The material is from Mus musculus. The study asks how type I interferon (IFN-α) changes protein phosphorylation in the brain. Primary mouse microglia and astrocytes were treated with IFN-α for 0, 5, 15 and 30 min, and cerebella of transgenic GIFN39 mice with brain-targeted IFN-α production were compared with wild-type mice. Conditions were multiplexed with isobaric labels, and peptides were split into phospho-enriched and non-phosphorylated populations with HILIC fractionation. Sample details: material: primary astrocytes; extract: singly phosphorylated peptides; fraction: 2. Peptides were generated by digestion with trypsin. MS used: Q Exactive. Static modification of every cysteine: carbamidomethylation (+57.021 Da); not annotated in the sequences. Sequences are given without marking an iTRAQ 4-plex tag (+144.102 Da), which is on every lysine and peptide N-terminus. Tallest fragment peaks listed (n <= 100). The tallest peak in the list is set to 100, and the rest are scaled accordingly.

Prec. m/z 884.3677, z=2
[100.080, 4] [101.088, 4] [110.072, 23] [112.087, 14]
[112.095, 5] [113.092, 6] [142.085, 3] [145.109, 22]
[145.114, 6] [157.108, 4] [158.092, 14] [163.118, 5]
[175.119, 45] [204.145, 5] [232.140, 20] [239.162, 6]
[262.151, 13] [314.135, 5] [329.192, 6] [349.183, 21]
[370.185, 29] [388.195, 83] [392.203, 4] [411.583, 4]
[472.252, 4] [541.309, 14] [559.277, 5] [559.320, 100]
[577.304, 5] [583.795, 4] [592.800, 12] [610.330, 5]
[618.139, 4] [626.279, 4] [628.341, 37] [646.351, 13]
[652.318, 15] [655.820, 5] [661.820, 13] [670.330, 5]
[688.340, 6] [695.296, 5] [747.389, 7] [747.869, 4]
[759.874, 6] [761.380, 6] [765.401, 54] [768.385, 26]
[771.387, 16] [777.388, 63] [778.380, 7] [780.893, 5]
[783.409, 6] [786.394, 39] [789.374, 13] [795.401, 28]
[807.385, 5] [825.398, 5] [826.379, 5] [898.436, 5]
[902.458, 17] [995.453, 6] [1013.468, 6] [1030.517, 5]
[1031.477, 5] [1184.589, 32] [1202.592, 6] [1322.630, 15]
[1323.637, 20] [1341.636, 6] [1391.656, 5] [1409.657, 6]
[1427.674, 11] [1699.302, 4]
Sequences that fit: {"SSS[Phospho]PGQHHS[Phospho]PLSSR": "strong", "SS[Phospho]SPGQHHS[Phospho]PLSSR": "very weak"}
Monoisotopic mass: 1766.7260 Da
Precursor mass error: -2.9 ppm
Explained intensity: 52%
Protein: Zinc finger CCCH domain-containing protein 13 (Zc3h13, E9Q784)
Location: 316-329
Neutral mass: 1766.721 Da
Residues whose order the peaks leave open: S2-S9, P10-L11
Peaks accounted for (first sequence): 110.072 imm. H; 112.087 imm. R-17; 145.109 whole tag; 157.108 y1-18; 158.092 y1-17; 175.119 y1; 204.145 a1; 232.140 b1; 262.151 y2; 349.183 y3; 388.195 b3-98; 541.309 y5-18; 559.320 y5; 592.800 y11-98^2; 628.341 y6-98; 670.330 b6-98; 765.401 y7-98; 807.385 b7-98; 902.458 y8-98; 1030.517 y9-98; 1184.589 y11-98